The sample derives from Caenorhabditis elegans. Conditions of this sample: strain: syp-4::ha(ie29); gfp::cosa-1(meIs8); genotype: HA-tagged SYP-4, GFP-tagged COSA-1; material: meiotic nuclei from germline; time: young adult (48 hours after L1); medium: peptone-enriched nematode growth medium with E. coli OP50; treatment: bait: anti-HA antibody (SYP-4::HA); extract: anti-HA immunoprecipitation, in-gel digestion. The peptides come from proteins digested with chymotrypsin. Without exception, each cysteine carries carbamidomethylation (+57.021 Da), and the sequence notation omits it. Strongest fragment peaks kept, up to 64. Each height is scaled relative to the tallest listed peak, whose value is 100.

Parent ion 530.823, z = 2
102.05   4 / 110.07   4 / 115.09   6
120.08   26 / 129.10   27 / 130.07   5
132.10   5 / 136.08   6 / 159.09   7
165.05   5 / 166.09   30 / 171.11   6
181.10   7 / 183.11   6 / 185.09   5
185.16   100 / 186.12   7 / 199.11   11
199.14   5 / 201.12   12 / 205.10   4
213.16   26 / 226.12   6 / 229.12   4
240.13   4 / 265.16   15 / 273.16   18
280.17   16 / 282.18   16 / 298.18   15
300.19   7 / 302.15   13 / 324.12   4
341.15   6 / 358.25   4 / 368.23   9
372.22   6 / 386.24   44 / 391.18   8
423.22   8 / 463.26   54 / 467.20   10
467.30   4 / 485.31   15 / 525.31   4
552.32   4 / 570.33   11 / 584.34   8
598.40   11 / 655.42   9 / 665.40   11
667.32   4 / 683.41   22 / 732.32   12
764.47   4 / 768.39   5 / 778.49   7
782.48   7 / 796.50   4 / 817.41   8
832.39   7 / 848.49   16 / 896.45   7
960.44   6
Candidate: IVSGKIPTVF (very strong, 99%)
Backbone bonds with an ion: 6 of 9
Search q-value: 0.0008
From protein: Vitellogenin-1 (vit-1, P55155)
Protein positions: 845-854
Species: Caenorhabditis elegans
Observed mass: 1059.631 Da
Stretches of unproven order: I1-V2, G4-K5, P7-T8
Marked peaks: y1 +F = 166.09; y2 +V = 265.16; y4 +PT = 463.26; y8 = 848.49; b2 +IV = 213.16; b3 +S = 300.19; b5 +GK = 485.31; b6 +I = 598.40; b8 +PT = 796.50; y7-H2O^2 = 372.22; b3-H2O = 282.18; b5-H2O = 467.30; b8-H2O = 778.49; a2 = 185.16; PT-CO internal = 171.11; PT-H2O internal = 181.10; TV-H2O internal = 183.11; GK internal = 186.12; PT internal = 199.11; TV internal = 201.12; SGK internal = 273.16; PTV-H2O internal = 280.17; PTV internal = 298.18; SGKI internal = 386.24; imm. F = 120.08